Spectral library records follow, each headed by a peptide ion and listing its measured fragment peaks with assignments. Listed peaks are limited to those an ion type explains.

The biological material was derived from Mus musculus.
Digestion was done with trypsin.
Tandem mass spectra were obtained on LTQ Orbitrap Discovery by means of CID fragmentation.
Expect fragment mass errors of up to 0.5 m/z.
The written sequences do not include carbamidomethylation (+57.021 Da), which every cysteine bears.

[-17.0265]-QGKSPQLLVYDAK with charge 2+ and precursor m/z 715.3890
  (218.2,40) y2
  (315.2,61) y3-H2O
  (366.3,47) b4-H2O
  (384.3,388) b4
  (385.3,71) b4 isotope
  (496.3,132) y4
  (558.4,108) y10-H2O++
  (592.3,53) b6-NH3
  (595.3,178) y5
  (818.4,116) b8-NH3
  (821.5,95) y7
  (917.5,87) b9-NH3
  (934.4,67) b9
  (949.6,48) y8
  (1029.5,45) y9-NH3
  (1046.7,999) y9
  (1047.7,324) y9 isotope
  (1115.6,192) y10-H2O
  (1133.6,158) y10
  (1134.7,75) y10 isotope
  (1212.5,137) b11
  (1213.7,98) b11 isotope
Estimated confidence: confident

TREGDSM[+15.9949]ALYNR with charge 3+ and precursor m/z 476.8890
  (258.3,50) b2
  (289.3,71) y2
  (359.2,132) a3
  (388.3,187) b7-H2O++
  (397.3,96) b7++
  (432.7,276) b8++
  (452.4,999) y3
  (453.3,154) y3 isotope
  (480.5,132) b9-H2O++
  (489.3,314) b9++
  (559.4,67) b5
  (565.5,223) y4
  (566.4,102) y4 isotope
  (571.1,65) b10++
  (628.0,48) b11++
  (636.5,337) y5
  (646.3,49) b6
  (793.4,51) b7
  (864.4,92) b8
Estimated confidence: confident

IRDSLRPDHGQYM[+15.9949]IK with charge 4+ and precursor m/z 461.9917
  (364.5,155) b9+++
  (383.6,80) b10+++
  (385.3,117) b3
  (386.4,28) b3 isotope
  (426.1,171) b11+++
  (446.3,999) y7++
  (477.5,227) b8++
  (480.5,90) b12+++
  (487.9,246) y12+++
  (529.5,128) b13+++
  (546.0,341) b9++
  (570.3,118) y4
  (571.4,31) y4 isotope
  (698.2,21) y5
  (755.4,45) y6
  (793.4,35) b13++
Estimated confidence: confident

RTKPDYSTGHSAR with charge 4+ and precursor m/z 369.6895
  (110.1,116) Imm-H
  (129.2,75) a1
  (136.2,92) Imm-Y
  (175.2,126) y1
  (235.8,186) y4++
  (242.3,57) b4++
  (246.4,175) y2
  (258.3,73) b2
  (299.9,317) b5++
  (333.3,999) y3
  (381.5,86) b6++
  (386.4,331) b3
  (430.9,375) y8-H2O++
  (439.8,217) y8++
  (470.5,86) y4
  (495.0,173) b9-H2O++
  (497.4,144) y9++
  (504.0,131) b9++
  (527.5,137) y5
  (528.4,65) y5 isotope
  (546.1,57) y10++
  (628.3,71) y6
Estimated confidence: confident

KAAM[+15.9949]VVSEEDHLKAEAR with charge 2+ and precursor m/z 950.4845
  (574.4,135) y5
  (687.5,78) y6
  (815.4,73) b8-NH3
  (824.6,999) y7
  (825.6,408) y7 isotope
  (851.0,113) y15++
  (1068.8,140) y9
  (1076.5,341) b10
  (1077.4,260) b10 isotope
  (1197.6,94) y10
  (1284.8,379) y11
  (1383.6,172) y12
  (1384.6,180) y12 isotope
Estimated confidence: confident